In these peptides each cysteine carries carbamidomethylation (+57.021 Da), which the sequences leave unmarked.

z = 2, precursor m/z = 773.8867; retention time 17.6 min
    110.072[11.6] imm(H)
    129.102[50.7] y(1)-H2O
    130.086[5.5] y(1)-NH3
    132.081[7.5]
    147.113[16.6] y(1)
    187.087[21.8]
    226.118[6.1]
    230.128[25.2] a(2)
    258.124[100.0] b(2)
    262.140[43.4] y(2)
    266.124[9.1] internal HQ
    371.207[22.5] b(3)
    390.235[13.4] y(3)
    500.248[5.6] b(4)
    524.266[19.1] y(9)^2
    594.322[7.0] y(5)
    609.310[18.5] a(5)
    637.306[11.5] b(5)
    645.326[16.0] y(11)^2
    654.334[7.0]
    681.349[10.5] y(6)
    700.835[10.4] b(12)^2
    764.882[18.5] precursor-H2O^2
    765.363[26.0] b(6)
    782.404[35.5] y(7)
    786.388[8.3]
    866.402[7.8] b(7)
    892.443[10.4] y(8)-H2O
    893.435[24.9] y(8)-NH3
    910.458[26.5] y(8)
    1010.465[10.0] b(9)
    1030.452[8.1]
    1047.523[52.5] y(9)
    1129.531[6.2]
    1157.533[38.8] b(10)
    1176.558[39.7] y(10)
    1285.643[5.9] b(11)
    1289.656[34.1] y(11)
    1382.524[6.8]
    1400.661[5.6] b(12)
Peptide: AWLEHQTSGFKDK
Conf.: 0.99
Competing matches: nothing close
Error: +0.8 ppm
Bond coverage: 11 of 12
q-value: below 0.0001
Protein: Alpha-1,4 glucan phosphorylase (SMACR_09126, A0A8S8ZGG3)
Protein positions: 65-77

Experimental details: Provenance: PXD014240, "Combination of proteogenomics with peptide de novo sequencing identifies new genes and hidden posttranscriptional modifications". The specimen is from Sordaria macrospora. Sample conditions: strain: R19027 (wild type); genotype: wild type; genome: PRJNA391581; material: mycelium; time: 7 days; medium: BMM liquid medium; method: trypsin digestion, pH 8. Protein cleavage by trypsin.